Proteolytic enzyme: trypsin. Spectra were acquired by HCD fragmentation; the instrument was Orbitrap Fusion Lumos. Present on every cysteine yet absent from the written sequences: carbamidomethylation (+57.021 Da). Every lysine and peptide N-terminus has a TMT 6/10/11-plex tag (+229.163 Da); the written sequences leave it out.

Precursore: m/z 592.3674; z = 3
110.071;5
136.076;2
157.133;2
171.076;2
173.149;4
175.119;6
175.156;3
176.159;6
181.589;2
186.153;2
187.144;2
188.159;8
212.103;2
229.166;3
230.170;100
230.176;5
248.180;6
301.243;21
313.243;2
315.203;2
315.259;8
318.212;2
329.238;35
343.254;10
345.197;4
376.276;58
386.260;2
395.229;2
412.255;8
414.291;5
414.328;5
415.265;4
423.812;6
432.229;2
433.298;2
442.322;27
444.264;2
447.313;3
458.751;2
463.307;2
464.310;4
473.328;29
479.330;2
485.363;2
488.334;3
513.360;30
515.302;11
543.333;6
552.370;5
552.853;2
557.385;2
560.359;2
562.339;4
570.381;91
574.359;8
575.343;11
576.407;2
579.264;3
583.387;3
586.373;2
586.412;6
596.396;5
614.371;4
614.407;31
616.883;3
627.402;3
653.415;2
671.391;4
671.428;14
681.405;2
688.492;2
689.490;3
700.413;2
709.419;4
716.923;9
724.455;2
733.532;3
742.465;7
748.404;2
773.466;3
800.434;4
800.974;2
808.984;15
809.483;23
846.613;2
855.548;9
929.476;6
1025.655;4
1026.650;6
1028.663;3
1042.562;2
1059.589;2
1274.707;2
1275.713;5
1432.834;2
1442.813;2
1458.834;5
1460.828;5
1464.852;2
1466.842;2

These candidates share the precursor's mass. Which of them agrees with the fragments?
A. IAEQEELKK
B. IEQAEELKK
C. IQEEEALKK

A, which is IAEQEELKK. Matched b and y ions per candidate: 18 for A, 14 for B and 10 for C.

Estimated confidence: 0.99
Annotation:
376.28: y1 +K
733.53: y2 +K
846.61: y3 +L
423.81: y3^2+
488.33: y4^2+ +E
552.85: y5^2+ +E
616.88: y6^2+ +Q
681.41: y7^2+ +E
1432.83: y8 +A
716.92: y8^2+
343.25: b1 +I
414.29: b2 +A
543.33: b3 +E
671.39: b4 +Q
800.43: b5 +E
929.48: b6 +E
1042.56: b7 +L
700.41: b8^2+ +K
479.33: y4-H2O^2+
315.26: a1
230.17: intact tag